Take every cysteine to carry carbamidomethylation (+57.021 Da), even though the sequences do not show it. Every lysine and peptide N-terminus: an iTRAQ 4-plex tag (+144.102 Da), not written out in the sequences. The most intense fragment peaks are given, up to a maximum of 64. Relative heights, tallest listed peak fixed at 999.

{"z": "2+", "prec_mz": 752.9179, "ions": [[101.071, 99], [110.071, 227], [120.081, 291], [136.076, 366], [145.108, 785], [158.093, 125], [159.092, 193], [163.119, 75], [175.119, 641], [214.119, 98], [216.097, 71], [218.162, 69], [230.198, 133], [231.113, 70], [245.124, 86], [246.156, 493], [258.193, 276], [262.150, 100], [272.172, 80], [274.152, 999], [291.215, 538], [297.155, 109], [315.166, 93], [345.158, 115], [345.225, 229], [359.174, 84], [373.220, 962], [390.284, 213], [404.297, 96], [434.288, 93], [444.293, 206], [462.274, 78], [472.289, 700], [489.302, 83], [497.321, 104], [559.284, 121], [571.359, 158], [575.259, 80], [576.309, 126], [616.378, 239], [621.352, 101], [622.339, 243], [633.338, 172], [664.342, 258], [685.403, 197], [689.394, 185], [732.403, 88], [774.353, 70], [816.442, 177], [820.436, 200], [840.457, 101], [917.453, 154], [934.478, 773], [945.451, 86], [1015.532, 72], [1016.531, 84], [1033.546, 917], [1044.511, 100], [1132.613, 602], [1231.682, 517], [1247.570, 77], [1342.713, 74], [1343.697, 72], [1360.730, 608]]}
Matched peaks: 175.119 = y1 | 262.150 = y2 | 576.309 = y5 | 689.394 = y6 | 820.436 = y7 | 934.478 = y8 | 1033.546 = y9 | 1132.613 = y10 | 1231.682 = y11 | 274.152 = b1 | 373.220 = b2 | 472.289 = b3 | 571.359 = b4 | 685.403 = b5 | 816.442 = b6 | 158.093 = y1-17 | 245.124 = y2-17 | 559.284 = y5-17 | 917.453 = y8-17 | 1015.532 = y9-18 | 246.156 = a1 | 345.225 = a2 | 444.293 = a3 | 214.119 = int. VN | 297.155 = int. LNS-18 | 315.166 = int. LNS | 345.158 = int. VNM | 359.174 = int. NML | 145.108 = tag ion | 1016.531 = y9-18 iso1
Best match: EVVVNMLNSLSR (very strong, 99%)
Chemical formula: C61[13C]3H113N18[15N]O20S; Explained intensity: 65%; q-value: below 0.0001; Protein's organism: Mus musculus; Observed mass: 1503.821 Da; Order not shown by the fragments: N8-L10

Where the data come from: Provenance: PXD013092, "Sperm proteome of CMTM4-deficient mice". Source species: Mus musculus. The sample: material: sperm; itraq mix: Cmtm4 knockout and wild type. Digestion enzyme: trypsin. Run on Q Exactive.